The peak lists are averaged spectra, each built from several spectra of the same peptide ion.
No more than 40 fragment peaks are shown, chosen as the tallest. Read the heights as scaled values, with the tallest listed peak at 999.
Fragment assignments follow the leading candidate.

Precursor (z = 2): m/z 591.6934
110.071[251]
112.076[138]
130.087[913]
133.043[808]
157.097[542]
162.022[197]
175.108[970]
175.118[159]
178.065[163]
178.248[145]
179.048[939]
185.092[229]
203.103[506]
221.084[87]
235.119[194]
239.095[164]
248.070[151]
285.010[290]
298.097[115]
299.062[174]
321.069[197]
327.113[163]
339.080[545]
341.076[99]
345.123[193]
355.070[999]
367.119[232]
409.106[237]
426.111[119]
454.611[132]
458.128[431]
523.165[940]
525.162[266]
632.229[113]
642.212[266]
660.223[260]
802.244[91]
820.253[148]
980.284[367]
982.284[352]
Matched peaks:
- 179.05: y(1)
- 339.08: y(2)
- 426.11: y(3)
- 820.25: y(6)
- 980.28: y(7)
- 203.10: b(2)
- 523.17: b(4)
- 660.22: b(5)
- 321.07: y(2)-H2O
- 802.24: y(6)-H2O
- 185.09: b(2)-H2O
- 345.12: b(3)-H2O
- 642.21: b(5)-H2O
- 175.11: a(2)
- 632.23: a(5)
- 235.12: int. HP
- 248.07: int. SC[Carbamidomethyl]
- 298.10: int. C[Carbamidomethyl]H
- 458.13: int. C[Carbamidomethyl]C[Carbamidomethyl]H
- 110.07: imm. H
- 133.04: imm. C(cam)
Proposed sequence: TTC[Carbamidomethyl]C[Carbamidomethyl]HPSC[Carbamidomethyl]C[Carbamidomethyl] [0.99]
Mods: carbamidomethylation on C3, carbamidomethylation on C4, carbamidomethylation on C8 and carbamidomethylation on C9
Molecular formula: C42H67N15O17S4
Calculated monoisotopic mass: 1181.3722 Da
Intensity explained: 59%
Residues whose order the peaks leave open: none

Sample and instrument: The sample originates from Homo sapiens. Fragment ions were generated by HCD.